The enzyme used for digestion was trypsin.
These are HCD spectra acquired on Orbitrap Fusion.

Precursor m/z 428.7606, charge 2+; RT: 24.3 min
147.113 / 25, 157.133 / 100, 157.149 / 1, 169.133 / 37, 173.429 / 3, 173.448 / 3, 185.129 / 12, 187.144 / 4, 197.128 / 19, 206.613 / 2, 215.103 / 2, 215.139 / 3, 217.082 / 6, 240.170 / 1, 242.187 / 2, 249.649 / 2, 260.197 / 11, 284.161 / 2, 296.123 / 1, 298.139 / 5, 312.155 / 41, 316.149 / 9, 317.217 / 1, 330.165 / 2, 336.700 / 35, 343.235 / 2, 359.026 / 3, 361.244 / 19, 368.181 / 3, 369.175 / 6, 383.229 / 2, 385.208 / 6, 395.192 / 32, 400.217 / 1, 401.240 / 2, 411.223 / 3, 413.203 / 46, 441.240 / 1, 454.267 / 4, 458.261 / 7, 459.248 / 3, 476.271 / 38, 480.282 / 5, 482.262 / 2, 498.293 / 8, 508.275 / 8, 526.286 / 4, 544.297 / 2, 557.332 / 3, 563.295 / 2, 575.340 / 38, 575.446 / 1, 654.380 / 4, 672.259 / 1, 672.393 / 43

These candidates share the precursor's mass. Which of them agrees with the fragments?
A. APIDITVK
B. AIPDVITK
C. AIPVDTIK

AIPVDTIK, option C. Number of matched b and y ions: 2 for A, 6 for B and 8 for C.

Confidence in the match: 99%
Peak assignments:
147.11,y1 +K
260.20,y2 +I
361.24,y3 +T
476.27,y4 +D
575.34,y5 +V
672.39,y6 +P
336.70,y6²⁺
185.13,b2 +AI
242.19,y2-H2O
343.24,y3-H2O
458.26,y4-H2O
459.25,y4-NH3
557.33,y5-H2O
654.38,y6-H2O
157.13,a2
169.13,internal-PV-CO
187.14,internal-TI-CO
197.13,internal-PV
215.10,internal-VD
215.14,internal-TI
217.08,internal-DT
298.14,internal-VDT-H2O
312.16,internal-PVD
316.15,internal-VDT
330.17,internal-DTI
413.20,internal-PVDT
526.29,internal-PVDTI